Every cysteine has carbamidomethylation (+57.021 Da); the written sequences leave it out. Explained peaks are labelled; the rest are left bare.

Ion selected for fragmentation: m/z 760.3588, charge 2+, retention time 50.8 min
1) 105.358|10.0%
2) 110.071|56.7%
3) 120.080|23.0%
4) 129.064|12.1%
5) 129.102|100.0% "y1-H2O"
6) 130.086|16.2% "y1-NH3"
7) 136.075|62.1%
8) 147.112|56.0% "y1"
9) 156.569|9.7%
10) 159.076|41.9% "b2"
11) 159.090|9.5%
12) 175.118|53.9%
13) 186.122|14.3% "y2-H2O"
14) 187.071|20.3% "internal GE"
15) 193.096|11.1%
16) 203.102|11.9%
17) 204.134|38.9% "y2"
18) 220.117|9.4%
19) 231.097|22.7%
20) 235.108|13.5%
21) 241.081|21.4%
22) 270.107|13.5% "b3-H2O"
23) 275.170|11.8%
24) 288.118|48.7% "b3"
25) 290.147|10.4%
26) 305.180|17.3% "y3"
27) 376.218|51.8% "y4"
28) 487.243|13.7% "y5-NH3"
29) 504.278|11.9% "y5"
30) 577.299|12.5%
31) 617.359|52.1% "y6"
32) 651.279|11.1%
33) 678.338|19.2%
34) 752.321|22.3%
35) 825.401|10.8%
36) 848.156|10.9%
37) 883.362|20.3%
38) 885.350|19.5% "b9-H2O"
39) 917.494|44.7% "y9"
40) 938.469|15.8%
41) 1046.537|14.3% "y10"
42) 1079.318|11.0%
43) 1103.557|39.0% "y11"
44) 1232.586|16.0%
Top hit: TGEEGESNVLQATGK, probability 90%
Modified residues: none | Calculated monoisotopic mass: 1518.7162 Da | Precursor mass error: -8.6 ppm | Explained intensity: 55% | Cleavages seen: 11 of 14 | Protein match: RANBP3 (MEDL_64873, A0A8S3V9U4) | Position in protein: 284-298 | Measured neutral mass: 1518.703 Da

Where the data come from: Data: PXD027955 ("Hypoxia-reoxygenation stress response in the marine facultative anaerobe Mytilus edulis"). Biological source: Mytilus edulis. The sample: material: digestive gland mitochondria; extract: phosphoprotein enrichment; treatment: normoxic control. The digest was prepared with trypsin. MS used: Q Exactive.